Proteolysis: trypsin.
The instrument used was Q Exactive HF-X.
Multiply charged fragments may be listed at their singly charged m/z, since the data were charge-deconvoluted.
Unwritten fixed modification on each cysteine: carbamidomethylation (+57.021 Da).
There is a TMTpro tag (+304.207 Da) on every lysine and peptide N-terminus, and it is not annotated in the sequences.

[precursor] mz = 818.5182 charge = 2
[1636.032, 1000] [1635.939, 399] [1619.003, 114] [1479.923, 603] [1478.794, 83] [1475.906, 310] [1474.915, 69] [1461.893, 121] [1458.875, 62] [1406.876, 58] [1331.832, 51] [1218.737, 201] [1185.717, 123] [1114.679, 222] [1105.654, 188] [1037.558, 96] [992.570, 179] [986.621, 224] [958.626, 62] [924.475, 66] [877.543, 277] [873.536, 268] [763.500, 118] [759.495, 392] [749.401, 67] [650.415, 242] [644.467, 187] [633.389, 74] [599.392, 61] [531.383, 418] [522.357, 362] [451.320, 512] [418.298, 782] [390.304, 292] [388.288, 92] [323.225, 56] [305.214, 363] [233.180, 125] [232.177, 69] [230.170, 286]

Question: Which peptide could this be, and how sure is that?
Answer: IILDNLQAK (confident, 99%)

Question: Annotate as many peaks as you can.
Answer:
1636.032 precursor
418.298 b1
451.320 y1
531.383 b2
759.495 b4
305.214 intact tag
522.357 y2
390.304 a1
877.543 y5
873.536 b5
650.415 y3
986.621 b6
1114.679 b7
1218.737 y8
1105.654 y7
644.467 b3
992.570 y6
1185.717 b8
763.500 y4
633.389 y3-NH3
958.626 a6

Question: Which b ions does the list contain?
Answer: b1, b2, b3, b4, b5, b6, b7 and b8.